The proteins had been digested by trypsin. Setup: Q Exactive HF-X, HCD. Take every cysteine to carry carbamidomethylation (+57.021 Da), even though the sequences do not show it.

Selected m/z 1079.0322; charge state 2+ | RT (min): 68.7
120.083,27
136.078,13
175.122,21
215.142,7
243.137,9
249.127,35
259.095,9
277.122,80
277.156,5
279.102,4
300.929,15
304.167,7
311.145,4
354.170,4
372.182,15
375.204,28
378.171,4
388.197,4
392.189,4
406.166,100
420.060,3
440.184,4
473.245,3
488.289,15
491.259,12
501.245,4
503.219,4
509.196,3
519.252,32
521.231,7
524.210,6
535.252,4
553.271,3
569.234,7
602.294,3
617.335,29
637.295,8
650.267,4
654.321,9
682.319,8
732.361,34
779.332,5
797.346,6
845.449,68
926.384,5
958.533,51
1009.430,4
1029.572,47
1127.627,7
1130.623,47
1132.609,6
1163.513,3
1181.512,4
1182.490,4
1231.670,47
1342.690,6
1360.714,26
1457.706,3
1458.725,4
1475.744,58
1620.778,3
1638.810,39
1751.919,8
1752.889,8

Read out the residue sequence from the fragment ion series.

The precursor ion at m/z 1079.0322 carries charge 2+, so its neutral mass is 2156.050 Da.

We read the y series from the C-terminus, starting from water plus a proton (19.018):
y1 175.122: +156.104 = R
y2 304.167: +129.045 = E
y3 375.204: +71.037 = A
y4 488.289: +113.085 = L/I
y5 617.335: +129.046 = E
y6 732.361: +115.026 = D
y7 845.449: +113.088 = L/I
y8 958.533: +113.084 = L/I
y9 1029.572: +71.039 = A
y10 1130.623: +101.051 = T
y11 1231.670: +101.047 = T
y12 1360.714: +129.044 = E
y13 1475.744: +115.030 = D
y14 1638.810: +163.066 = Y
Subtract the last y ion from the whole peptide (MH+): 518.25 = a stretch of undetermined residues

For the b series, read from the N-terminus and start from a proton (1.007):
b2 277.122: +276.115 = a gap that may be E + F (this step gives no order)
b3 406.166: +129.044 = E
b4 519.252: +113.086 = L/I
b5 682.319: +163.067 = Y
b6 797.346: +115.027 = D
b7 926.384: +129.038 = E

Result: <gap 276.115>ELYDETTALLDELAER, incomplete where a mass is shown. L stands for leucine or isoleucine, which have the same mass.

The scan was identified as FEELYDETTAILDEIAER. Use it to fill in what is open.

276.115 Da is FE, whose residues add up to 276.111.
Peptide mass: 2156.016 Da (calculated).

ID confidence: high, 99%
Explained peaks: 120.083 (immonium F) | 136.078 (immonium Y) | 175.122 (y(1)) | 215.142 (int. EL-CO) | 243.137 (int. EL) | 249.127 (a(2)) | 259.095 (int. EE) | 277.122 (b(2)) | 277.156 (int. LY) | 279.102 (int. YD) | 304.167 (y(2)) | 354.170 (int. EEL-H2O) | 372.182 (int. EEL) | 375.204 (y(3)) | 378.171 (a(3)) | 392.189 (int. LYD) | 406.166 (b(3)) | 488.289 (y(4)) | 491.259 (a(4)) | 501.245 (b(4)-H2O) | 509.196 (int. YDET) | 519.252 (b(4)) | 521.231 (int. ELYD) | 617.335 (y(5)) | 654.321 (a(5)) | 682.319 (b(5)) | 732.361 (y(6)) | 779.332 (b(6)-H2O) | 797.346 (b(6)) | 845.449 (y(7)) | 926.384 (b(7)) | 958.533 (y(8)) | 1009.430 (b(8)-H2O) | 1029.572 (y(9)) | 1130.623 (y(10)) | 1181.512 (b(10)-H2O) | 1231.670 (y(11)) | 1360.714 (y(12)) | 1458.725 (y(13)-NH3) | 1475.744 (y(13)) | 1638.810 (y(14))